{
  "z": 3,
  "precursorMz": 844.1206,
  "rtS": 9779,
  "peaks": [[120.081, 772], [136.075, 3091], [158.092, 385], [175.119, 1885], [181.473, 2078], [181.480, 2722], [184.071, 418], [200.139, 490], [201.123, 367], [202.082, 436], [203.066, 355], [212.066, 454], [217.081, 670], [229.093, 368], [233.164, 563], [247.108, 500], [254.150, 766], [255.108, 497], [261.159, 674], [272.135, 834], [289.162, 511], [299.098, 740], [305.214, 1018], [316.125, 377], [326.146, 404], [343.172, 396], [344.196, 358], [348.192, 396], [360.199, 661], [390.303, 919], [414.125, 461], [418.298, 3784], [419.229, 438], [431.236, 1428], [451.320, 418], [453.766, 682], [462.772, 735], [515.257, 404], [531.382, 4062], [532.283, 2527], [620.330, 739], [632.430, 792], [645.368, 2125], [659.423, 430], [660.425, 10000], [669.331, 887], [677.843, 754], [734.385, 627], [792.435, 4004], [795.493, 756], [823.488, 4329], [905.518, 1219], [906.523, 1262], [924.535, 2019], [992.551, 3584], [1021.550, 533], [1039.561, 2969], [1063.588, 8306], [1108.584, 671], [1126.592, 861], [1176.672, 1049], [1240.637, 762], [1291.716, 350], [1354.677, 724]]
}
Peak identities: y1 +R = 175.119 | y2 +N = 289.162 | y3 +A = 360.199 | y4 +A = 431.236 | y5 +T = 532.283 | y6 +L = 645.368 | y7 +F = 792.435 | y8 +L = 905.518 | y9 +S = 992.551 | y10 +A = 1063.588 | y11 +I = 1176.672 | b1 +(tmtpro)-L = 418.298 | b2 +L = 531.382 | b3 +E = 660.425 | b4 +Y = 823.488 | b5 +T = 924.535 | b6 +D = 1039.561 | b7 +S = 1126.592 | b8 +N = 1240.637 | b9 +N = 1354.677 | y1-17 = 158.092 | y2-17 = 272.135 | y3-17 = 343.172 | y5-17 = 515.257 | b5-18 = 906.523 | b6-18 = 1021.550 | b7-18 = 1108.584 | a1 = 390.303 | a3 = 632.430 | a4 = 795.493 | int SN-18 = 184.071 | int SL = 201.123 | int SN = 202.082 | int DS = 203.066 | int TD = 217.081 | int NN = 229.093 | int LF-28 = 233.164 | int LF = 261.159 | int SNN = 316.125 | int SLF = 348.192 | int ASLF = 419.229 | immonium F = 120.081 | immonium Y = 136.075 | intact tag = 305.214
What it could be:
1) (tmtpro)-LLEYTDSNNIASLFLTAANR, probability 0.99
Elemental formula: C106[13C]7H181N27[15N]2O36
Monoisotopic mass: 2529.3400 Da
Intensity explained: 83%
Backbone bonds with an ion: 19 of 19
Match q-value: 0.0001
Order not fixed by the main ion series: none

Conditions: The study's record names Homo sapiens and Mus musculus. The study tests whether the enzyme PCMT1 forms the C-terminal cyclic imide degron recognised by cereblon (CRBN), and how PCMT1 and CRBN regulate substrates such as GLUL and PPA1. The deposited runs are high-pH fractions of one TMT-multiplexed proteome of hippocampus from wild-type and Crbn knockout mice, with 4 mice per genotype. Recorded for this sample: run type: fraction series; material: hippocampus; tmt channels: wild type and Crbn knockout mice (4 each); fraction: 7. Proteins were cut into peptides with trypsin. Acquisition: HCD on Orbitrap Eclipse.